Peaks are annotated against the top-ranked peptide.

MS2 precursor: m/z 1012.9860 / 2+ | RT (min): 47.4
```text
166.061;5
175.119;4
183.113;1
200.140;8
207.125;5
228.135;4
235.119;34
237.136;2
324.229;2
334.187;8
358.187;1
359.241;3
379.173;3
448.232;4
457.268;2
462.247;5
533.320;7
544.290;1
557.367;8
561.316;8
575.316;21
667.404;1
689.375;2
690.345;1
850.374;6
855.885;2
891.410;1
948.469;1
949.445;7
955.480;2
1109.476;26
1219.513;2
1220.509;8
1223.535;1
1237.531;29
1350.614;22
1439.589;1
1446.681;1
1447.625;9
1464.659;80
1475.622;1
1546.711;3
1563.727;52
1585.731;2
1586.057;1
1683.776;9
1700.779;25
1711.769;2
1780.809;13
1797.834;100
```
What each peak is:
175.119 → y(1) +R
359.241 → y(3) +IA
575.316 → y(5) +SE
690.345 → y(6) +D
850.374 → y(7) +C[Carbamidomethyl]
949.445 → y(8) +V
1109.476 → y(9) +C[Carbamidomethyl]
1237.531 → y(10) +Q
1350.614 → y(11) +L
1464.659 → y(12) +N
1563.727 → y(13) +V
1700.779 → y(14) +H
1797.834 → y(15) +P
228.135 → b(2) +NI
462.247 → b(4) +PH
561.316 → b(5) +V
1219.513 → y(10)-H2O
1220.509 → y(10)-NH3
1447.625 → y(12)-NH3
1546.711 → y(13)-NH3
1683.776 → y(14)-NH3
1780.809 → y(15)-NH3
544.290 → b(5)-NH3
200.140 → a(2)
533.320 → a(5)
207.125 → int PH-CO
235.119 → int PH
237.136 → int HV
334.187 → int PHV
448.232 → int PHVN
689.375 → int PHVNLQ
Candidate: NIPHVNLQC[Carbamidomethyl]VC[Carbamidomethyl]DSEIAR (99%)
Mods: carbamidomethylation on C9 and carbamidomethylation on C11 | Elemental formula: C83H137N27O28S2 | Calculated mass: 2023.9568 Da | Matched intensity: 93% | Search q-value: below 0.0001 | Protein match: Nucleoside hydrolase (FUT82_09765, A0A0B7GSZ1) | Stretches of unproven order: N1-I2, S13-E14, I15-A16

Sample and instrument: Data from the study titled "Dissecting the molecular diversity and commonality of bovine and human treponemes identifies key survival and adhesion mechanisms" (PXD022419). Conditions of this sample: organism: Treponema phagedenis; material: cell pellet. Peptides were generated by digestion with trypsin. These spectra were measured on Q Exactive.